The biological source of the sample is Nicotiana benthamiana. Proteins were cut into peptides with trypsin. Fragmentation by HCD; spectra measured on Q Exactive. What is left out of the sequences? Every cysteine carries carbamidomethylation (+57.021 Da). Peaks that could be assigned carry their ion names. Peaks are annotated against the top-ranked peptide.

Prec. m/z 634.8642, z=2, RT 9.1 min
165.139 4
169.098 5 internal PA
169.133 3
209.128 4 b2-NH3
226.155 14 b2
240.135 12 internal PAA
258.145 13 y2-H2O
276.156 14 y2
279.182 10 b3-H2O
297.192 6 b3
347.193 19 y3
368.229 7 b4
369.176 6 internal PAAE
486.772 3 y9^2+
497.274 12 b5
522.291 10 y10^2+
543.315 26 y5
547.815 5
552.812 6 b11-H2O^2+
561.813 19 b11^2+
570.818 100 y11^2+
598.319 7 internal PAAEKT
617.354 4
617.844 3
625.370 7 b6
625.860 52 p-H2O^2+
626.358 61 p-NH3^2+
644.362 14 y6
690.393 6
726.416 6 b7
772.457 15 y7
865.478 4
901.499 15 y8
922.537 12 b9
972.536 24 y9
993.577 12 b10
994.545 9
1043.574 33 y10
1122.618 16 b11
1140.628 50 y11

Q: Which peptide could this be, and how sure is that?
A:
1. KPAAEKTPVAEK: 0.99

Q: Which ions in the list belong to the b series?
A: b2, b3, b4, b5, b6, b7, b9, b10 and b11.

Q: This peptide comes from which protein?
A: Histone H2B (LOC104224777, A0A1U7WKK1, Nicotiana sylvestris), residues 13 to 24 (shared; other genes: 1).

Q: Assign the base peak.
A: Ion: y11^2+. m/z: 570.818. Corresponds to the last 11 residues (PAAEKTPVAEK), charge 2+.